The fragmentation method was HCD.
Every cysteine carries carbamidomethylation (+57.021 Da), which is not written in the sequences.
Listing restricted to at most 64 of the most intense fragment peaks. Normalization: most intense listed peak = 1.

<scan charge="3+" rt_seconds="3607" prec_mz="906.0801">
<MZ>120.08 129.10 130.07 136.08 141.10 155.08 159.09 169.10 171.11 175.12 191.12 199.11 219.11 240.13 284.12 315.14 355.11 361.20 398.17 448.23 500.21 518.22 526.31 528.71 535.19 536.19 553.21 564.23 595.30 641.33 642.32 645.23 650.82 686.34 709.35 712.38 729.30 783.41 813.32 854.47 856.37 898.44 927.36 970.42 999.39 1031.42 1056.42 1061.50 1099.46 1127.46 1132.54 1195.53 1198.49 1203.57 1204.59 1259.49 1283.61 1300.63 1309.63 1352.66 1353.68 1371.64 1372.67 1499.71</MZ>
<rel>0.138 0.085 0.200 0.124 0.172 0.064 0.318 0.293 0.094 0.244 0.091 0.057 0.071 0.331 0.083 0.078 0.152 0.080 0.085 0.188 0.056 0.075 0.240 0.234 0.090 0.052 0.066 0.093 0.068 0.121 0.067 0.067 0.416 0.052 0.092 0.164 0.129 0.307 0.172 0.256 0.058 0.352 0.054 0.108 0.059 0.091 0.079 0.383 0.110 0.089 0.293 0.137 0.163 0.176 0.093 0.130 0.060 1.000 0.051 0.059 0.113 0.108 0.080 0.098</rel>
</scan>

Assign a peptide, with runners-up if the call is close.
#1 FAPGENCSPAWGAAPAAYDAADTHLR - 0.99

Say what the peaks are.
* 175.12 = y(1) +R
* 526.31 = y(4) +THL
* 641.33 = y(5) +D
* 712.38 = y(6) +A
* 783.41 = y(7) +A
* 898.44 = y(8) +D
* 1061.50 = y(9) +Y
* 1132.54 = y(10) +A
* 1203.57 = y(11) +A
* 1300.63 = y(12) +P
* 650.82 = y(12)^2+
* 686.34 = y(13)^2+ +A
* 1499.71 = y(15) +GA
* 219.11 = b(2) +FA
* 1031.42 = b(10)
* 1283.61 = y(12)-NH3
* 191.12 = a(2)
* 141.10 = int. AP-CO
* 155.08 = int. PG
* 169.10 = int. AP
* 240.13 = int. AAP
* 284.12 = int. PGE
* 315.14 = int. AWG
* 398.17 = int. PGEN
* 518.22 = int. PAAYD
* 645.23 = int. PGENCS
* 120.08 = F immonium
* 136.08 = Y immonium
* 159.09 = W immonium

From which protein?
Guanidinoacetate N-methyltransferase (GAMT, Q14353), residues 10 to 35.